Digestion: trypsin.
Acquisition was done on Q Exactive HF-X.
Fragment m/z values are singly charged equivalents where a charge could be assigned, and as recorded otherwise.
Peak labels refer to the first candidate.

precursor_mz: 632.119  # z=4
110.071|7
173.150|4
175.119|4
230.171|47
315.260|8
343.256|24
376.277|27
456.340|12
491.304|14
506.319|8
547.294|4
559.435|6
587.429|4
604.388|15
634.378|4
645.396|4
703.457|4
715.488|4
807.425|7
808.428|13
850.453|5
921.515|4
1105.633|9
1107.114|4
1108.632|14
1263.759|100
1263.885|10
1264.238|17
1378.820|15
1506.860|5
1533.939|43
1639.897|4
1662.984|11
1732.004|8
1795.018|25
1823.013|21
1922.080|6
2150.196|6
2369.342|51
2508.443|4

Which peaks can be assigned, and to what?
m/z 230.171: tag ion
m/z 1533.939: b7
m/z 376.277: y1
m/z 1795.018: a9
m/z 1823.013: b9
m/z 604.388: y3
m/z 491.304: y2
m/z 1662.984: b8
m/z 1922.080: b10
m/z 559.435: a1
m/z 2150.196: b12
m/z 587.429: b1
m/z 703.457: y4
m/z 715.488: b2

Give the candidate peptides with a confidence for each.
(+229.16)-K(+229.16)QQAK(+229.16)FDEC(+57.02)VLDK(+229.16) (secure)

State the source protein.
NADH dehydrogenase [ubiquinone] 1 alpha subcomplex subunit 8 (NDUFA8, P51970), residues 102 to 114.

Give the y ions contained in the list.
y1, y2, y3 and y4.

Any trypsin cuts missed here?
No cut occurred after K1 and K5, so the count is 2.

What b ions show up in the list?
b1, b2, b7, b8, b9, b10 and b12.